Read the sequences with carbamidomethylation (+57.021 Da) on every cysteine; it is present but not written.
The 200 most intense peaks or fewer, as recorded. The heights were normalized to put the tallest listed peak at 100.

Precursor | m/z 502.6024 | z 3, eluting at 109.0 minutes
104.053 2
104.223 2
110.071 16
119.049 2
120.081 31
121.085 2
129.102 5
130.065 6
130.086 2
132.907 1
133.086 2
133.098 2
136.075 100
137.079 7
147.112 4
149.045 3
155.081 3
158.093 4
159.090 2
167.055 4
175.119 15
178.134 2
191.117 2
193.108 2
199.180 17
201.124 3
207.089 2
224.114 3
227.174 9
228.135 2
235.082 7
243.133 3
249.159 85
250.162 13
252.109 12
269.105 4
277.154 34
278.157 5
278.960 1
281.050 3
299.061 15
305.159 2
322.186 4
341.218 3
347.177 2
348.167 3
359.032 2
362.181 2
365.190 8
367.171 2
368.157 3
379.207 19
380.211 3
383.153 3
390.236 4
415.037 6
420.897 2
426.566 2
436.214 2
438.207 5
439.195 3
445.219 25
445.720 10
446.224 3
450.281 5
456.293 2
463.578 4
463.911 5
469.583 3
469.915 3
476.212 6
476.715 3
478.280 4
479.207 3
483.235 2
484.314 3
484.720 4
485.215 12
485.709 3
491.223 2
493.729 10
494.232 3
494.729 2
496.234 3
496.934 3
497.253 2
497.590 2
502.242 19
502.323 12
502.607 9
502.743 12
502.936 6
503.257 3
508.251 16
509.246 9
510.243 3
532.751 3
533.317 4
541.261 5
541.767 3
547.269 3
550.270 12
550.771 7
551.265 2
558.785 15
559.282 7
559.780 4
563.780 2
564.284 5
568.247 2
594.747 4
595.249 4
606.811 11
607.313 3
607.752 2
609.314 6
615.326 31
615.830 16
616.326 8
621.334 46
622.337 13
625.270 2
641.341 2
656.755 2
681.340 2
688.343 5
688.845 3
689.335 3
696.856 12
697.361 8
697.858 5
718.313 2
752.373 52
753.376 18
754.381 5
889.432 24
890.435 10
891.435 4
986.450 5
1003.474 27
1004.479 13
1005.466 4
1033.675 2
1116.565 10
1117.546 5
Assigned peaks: 175.119 y1 +R, 322.186 y2 +F, 379.207 y3 +G, 508.251 y4 +E, 621.334 y5 +L, 752.373 y6 +M, 889.432 y7 +H, 445.219 y7 2+, 1003.474 y8 +N, 1116.565 y9 +L, 558.785 y9 2+, 615.326 y10 2+ +L, 696.856 y11 2+ +Y, 277.154 b2 +LY, 390.236 b3 +L, 158.093 y1-NH3, 305.159 y2-NH3, 362.181 y3-NH3, 491.223 y4-NH3, 436.214 y7-H2O 2+, 986.450 y8-NH3, 493.729 y8-NH3 2+, 550.270 y9-NH3 2+, 606.811 y10-NH3 2+, 688.343 y11-NH3 2+, 249.159 a2, 199.180 int. LL-CO, 224.114 int. NH-CO, 227.174 int. LL, 228.135 int. LN, 243.133 int. LE, 252.109 int. NH, 269.105 int. HM, 341.218 int. LLN, 365.190 int. LNH, 496.234 int. LNHM, 104.053 M immonium, 110.071 H immonium, 120.081 F immonium, 136.075 Y immonium, 121.085 F immonium isotope, 137.079 Y immonium isotope, 250.162 a2 isotope, 278.157 b2 isotope, 380.211 y3 isotope, 445.720 y7 2+ isotope, 446.224 y7 2+ 2nd isotope, 494.232 y8-NH3 2+ isotope, 550.771 y9-NH3 2+ isotope, 559.282 y9 2+ isotope, 559.780 y9 2+ 2nd isotope, 607.313 y10-NH3 2+ isotope, 615.830 y10 2+ isotope, 616.326 y10 2+ 2nd isotope, 622.337 y5 isotope, 688.845 y11-NH3 2+ isotope, 697.361 y11 2+ isotope, 697.858 y11 2+ 2nd isotope, 753.376 y6 isotope, 754.381 y6 2nd isotope, 890.435 y7 isotope, 891.435 y7 2nd isotope, 1004.479 y8 isotope
Match: LYLLNHMLEGFR
Conf.: secure, 99%
PTMs: none
Elemental formula: C70H108N18O17S
Calculated mass: 1504.7861 Da
Explained intensity: 73%
Cleavages seen: 11 of 11
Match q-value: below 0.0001
From protein: Oligopeptidase F (BATR1942_03410, A0ABM5LV82)
Position in protein: 509-520

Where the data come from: Derived from Bacillus atrophaeus ATCC 9372. Sample details: strain: ATCC 9372; material: spores; extract: SDS-PAGE single band, trypsin digest. The proteins underwent trypsin digestion. Note that the instrument was Q Exactive HF.